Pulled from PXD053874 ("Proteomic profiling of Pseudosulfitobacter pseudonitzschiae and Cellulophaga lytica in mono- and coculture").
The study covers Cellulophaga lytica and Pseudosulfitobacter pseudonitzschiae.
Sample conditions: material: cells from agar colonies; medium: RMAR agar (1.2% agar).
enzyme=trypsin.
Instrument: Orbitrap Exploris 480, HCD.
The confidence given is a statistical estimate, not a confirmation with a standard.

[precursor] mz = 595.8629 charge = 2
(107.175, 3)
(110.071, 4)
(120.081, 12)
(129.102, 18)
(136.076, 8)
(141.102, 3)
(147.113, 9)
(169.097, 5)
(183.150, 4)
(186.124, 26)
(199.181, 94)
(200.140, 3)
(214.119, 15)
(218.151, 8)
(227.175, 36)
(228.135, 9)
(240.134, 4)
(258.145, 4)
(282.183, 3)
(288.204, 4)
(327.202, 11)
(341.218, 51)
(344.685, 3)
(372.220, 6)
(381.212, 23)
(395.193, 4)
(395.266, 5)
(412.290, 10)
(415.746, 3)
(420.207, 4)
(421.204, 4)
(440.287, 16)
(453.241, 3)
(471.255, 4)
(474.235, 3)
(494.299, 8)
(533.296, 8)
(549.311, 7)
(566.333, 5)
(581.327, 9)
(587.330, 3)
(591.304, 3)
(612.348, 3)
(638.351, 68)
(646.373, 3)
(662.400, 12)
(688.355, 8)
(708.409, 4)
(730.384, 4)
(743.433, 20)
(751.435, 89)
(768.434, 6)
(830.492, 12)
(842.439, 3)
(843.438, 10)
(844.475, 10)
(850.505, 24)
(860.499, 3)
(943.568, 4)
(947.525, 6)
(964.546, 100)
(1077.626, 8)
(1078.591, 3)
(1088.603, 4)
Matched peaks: [(129.102, "y1-H2O"), (136.076, "Y immonium"), (147.113, "y1"), (186.124, "int(NV-CO)"), (199.181, "a2"), (200.140, "y2-H2O"), (214.119, "int(NV)"), (218.151, "y2"), (227.175, "b2"), (228.135, "int(IN)"), (240.134, "int(LGS-H2O)"), (258.145, "int(LGS)"), (327.202, "int(INV)"), (341.218, "b3"), (381.212, "y3"), (412.290, "a4"), (440.287, "b4"), (494.299, "y4"), (581.327, "y5"), (638.351, "y6"), (751.435, "y7"), (850.505, "y8"), (947.525, "y9-NH3"), (964.546, "y9"), (1077.626, "y10")]
Rank 1: LINVLGSIYAK
Confidence: almost certain
Runners-up: none in contention
Mods: none
Monoisotopic mass: 1189.7071 Da
Mass error: +3.5 ppm
Explained intensity: 76%
Bonds covered: 10 of 10
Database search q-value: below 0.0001
Measured neutral mass: 1189.711 Da
Order not fixed by the main ion series: none
Probable co-eluting peptide: IGHLQLPAITPILGSEK, charge 3, m/z 596.35; its peaks: y4 420.207, y5 533.296, b5 549.311, y6 646.373, b6 662.400, y7 743.433, b8 830.492, y8 844.475, b9 943.568